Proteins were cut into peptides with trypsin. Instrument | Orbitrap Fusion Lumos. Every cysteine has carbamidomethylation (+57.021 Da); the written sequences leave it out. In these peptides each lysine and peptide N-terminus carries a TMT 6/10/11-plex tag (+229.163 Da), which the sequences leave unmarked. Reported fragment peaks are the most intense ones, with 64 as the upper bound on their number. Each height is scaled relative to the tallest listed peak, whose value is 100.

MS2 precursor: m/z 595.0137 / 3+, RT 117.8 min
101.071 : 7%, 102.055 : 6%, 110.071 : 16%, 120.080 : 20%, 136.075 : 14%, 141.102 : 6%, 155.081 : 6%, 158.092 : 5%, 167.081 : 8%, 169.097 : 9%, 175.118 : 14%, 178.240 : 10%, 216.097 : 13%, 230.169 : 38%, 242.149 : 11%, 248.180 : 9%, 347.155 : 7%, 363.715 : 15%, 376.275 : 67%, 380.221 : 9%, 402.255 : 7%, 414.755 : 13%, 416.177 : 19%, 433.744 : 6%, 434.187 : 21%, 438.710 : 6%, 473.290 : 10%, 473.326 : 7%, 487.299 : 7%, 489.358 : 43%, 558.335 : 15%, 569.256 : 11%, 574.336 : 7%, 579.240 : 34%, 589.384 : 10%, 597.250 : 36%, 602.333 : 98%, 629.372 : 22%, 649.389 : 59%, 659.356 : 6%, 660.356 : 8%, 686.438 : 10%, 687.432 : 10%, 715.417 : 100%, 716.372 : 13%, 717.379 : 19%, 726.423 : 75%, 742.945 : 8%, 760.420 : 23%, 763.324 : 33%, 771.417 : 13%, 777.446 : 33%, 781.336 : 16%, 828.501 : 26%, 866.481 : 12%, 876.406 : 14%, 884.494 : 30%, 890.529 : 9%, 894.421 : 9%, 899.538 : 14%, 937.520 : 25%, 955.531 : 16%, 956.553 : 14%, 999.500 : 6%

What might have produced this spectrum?
TAAEILAGTPAAAQLR
ID confidence: 99%

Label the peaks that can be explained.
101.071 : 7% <Imm-Q>, 102.055 : 6% <Imm-E>, 110.071 : 16% <unassigned>, 120.080 : 20% <unassigned>, 136.075 : 14% <unassigned>, 141.102 : 6% <internal PA-CO>, 155.081 : 6% <unassigned>, 158.092 : 5% <y(1)-NH3>, 167.081 : 8% <unassigned>, 169.097 : 9% <internal PA>, 175.118 : 14% <y(1)>, 178.240 : 10% <unassigned>, 216.097 : 13% <unassigned>, 230.169 : 38% <tag ion>, 242.149 : 11% <internal QL>, 248.180 : 9% <unassigned>, 347.155 : 7% <unassigned>, 363.715 : 15% <y(7)^2>, 376.275 : 67% <unassigned>, 380.221 : 9% <unassigned>, 402.255 : 7% <b(2)>, 414.755 : 13% <unassigned>, 416.177 : 19% <unassigned>, 433.744 : 6% <y(9)-H2O^2>, 434.187 : 21% <unassigned>, 438.710 : 6% <unassigned>, 473.290 : 10% <b(3)>, 473.326 : 7% <unassigned>, 487.299 : 7% <y(4)>, 489.358 : 43% <unassigned>, 558.335 : 15% <y(5)>, 569.256 : 11% <unassigned>, 574.336 : 7% <a(4)>, 579.240 : 34% <unassigned>, 589.384 : 10% <unassigned>, 597.250 : 36% <unassigned>, 602.333 : 98% <b(4)>, 629.372 : 22% <y(6)>, 649.389 : 59% <unassigned>, 659.356 : 6% <unassigned>, 660.356 : 8% <unassigned>, 686.438 : 10% <unassigned>, 687.432 : 10% <unassigned>, 715.417 : 100% <b(5)>, 716.372 : 13% <unassigned>, 717.379 : 19% <unassigned>, 726.423 : 75% <y(7)>, 742.945 : 8% <unassigned>, 760.420 : 23% <unassigned>, 763.324 : 33% <unassigned>, 771.417 : 13% <unassigned>, 777.446 : 33% <unassigned>, 781.336 : 16% <unassigned>, 828.501 : 26% <b(6)>, 866.481 : 12% <y(9)-H2O>, 876.406 : 14% <unassigned>, 884.494 : 30% <y(9)>, 890.529 : 9% <unassigned>, 894.421 : 9% <unassigned>, 899.538 : 14% <b(7)>, 937.520 : 25% <y(10)-H2O>, 955.531 : 16% <y(10)>, 956.553 : 14% <b(8)>, 999.500 : 6% <unassigned>